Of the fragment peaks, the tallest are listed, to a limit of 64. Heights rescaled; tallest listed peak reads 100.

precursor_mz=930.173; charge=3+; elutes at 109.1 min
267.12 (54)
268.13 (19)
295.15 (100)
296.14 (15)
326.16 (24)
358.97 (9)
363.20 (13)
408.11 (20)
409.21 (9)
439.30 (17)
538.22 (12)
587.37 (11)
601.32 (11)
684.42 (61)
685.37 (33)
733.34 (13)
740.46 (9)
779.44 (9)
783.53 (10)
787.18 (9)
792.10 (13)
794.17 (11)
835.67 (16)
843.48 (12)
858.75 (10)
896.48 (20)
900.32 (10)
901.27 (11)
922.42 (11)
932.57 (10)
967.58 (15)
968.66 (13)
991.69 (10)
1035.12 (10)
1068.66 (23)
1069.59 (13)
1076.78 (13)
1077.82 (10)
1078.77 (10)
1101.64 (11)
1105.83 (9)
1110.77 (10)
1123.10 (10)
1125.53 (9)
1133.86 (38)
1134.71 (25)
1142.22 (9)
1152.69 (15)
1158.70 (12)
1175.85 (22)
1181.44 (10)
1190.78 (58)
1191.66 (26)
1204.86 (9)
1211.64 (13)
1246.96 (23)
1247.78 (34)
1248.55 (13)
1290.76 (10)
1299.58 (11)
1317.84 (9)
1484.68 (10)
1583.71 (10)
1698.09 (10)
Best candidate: FFILCGLGGIISCGTTHTALVPLDLVK
Chance of being right: 99%
PTMs: none; Molecular formula: C129H210N30O34S2; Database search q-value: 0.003; Observed mass: 2787.497 Da
Matched peaks: 295.15 b2, 684.42 y6, 1190.78 y24(2+), 267.12 a2, 1247.78 y25(2+), 685.37 y6 iso1, 1068.66 y10, 408.11 b3, 896.48 y8, 967.58 y9, 1069.59 y10 iso1, 587.37 y5, 1101.64 b22(2+), 783.53 y7, 1583.71 b16

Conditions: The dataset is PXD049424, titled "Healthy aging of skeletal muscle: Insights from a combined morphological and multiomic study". Sample source (organism): Homo sapiens. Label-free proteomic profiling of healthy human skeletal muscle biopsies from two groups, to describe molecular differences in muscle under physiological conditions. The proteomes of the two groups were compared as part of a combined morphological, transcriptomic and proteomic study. Conditions of this sample: material: skeletal muscle biopsy; clinical group: healthy (no neuromuscular disorder); extract: whole tissue protein lysate, tryptic digest. The sample was digested using trypsin. Run on Orbitrap Fusion Lumos, fragmented with HCD. Fragments were measured at unit resolution, so match them within 0.5 m/z.